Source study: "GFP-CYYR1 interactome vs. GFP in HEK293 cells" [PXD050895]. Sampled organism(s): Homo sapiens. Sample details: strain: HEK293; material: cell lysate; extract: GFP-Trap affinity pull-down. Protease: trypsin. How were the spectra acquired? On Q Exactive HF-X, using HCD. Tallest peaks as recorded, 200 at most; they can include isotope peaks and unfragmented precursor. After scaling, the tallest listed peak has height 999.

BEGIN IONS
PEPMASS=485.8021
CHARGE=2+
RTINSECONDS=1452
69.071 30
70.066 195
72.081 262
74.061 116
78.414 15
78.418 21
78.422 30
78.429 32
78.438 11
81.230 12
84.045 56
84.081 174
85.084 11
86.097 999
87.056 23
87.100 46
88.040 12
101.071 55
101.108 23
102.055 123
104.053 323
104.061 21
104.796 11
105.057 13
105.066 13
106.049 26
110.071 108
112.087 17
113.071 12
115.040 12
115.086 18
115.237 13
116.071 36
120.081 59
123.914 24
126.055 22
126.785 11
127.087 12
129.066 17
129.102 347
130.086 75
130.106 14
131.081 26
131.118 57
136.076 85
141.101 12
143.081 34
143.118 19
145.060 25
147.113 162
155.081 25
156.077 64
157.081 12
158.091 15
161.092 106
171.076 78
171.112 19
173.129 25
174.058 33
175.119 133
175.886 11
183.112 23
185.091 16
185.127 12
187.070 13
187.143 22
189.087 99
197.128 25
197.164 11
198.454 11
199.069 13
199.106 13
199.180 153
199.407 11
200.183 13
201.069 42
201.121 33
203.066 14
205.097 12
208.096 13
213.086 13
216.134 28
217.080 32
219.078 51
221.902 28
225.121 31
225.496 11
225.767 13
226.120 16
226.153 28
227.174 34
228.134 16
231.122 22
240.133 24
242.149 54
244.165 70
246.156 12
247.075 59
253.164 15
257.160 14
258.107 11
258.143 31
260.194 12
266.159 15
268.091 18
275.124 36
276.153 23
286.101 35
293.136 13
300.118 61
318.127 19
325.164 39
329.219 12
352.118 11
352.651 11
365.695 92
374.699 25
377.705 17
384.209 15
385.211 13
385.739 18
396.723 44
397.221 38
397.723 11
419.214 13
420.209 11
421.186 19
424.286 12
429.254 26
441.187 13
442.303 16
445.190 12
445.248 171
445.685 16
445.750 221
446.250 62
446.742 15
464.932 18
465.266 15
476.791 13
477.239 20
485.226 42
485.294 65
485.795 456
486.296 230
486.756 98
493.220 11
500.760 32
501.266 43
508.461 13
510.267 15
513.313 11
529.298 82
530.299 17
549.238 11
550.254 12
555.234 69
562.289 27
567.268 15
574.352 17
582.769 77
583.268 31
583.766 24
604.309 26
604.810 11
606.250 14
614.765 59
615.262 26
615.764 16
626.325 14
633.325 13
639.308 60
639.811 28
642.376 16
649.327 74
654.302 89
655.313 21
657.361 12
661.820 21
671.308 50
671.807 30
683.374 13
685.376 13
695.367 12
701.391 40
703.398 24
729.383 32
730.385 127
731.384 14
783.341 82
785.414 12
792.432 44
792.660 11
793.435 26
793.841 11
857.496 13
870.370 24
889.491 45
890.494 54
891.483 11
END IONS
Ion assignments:
mz,ion
147.11,y1 +K
244.17,y2 +P
529.30,y5 +PST
642.38,y6 +I
385.74,y7^2 +K
857.50,y8 +S
429.25,y8^2
201.12,b2 +LS
329.22,b3 +K
442.30,b4 +I
129.10,y1-H2O
130.09,y1-NH3
226.15,y2-H2O
183.11,b2-H2O
424.29,b4-H2O
173.13,a2
476.79,parent-H2O^2
485.80,parent^2
70.07,immonium P
74.06,immonium T
84.08,immonium K-NH3
86.10,immonium L/I
101.11,immonium K
85.08,immonium K-NH3 iso1
87.10,immonium L/I iso1
130.11,y1-H2O iso1
486.30,parent^2 iso1
530.30,y5 iso1
Candidate peptides:
- LSKIPSTPK 90%
Chemical formula: C44H79N11O13
Mass error: +3.9 ppm
Intensity explained: 35%
Bonds covered: 6 of 8
Species: Homo sapiens
Measured neutral mass: 969.590 Da
Residues whose order the peaks leave open: P5-T7
Probable co-eluting peptide: TSEVNCYR, 2+, precursor 486.22. Ions: y1 175.12, b2 189.09, b3 318.13, y3 441.19, y4 555.23, y5 654.30, y6 783.34, y7 870.37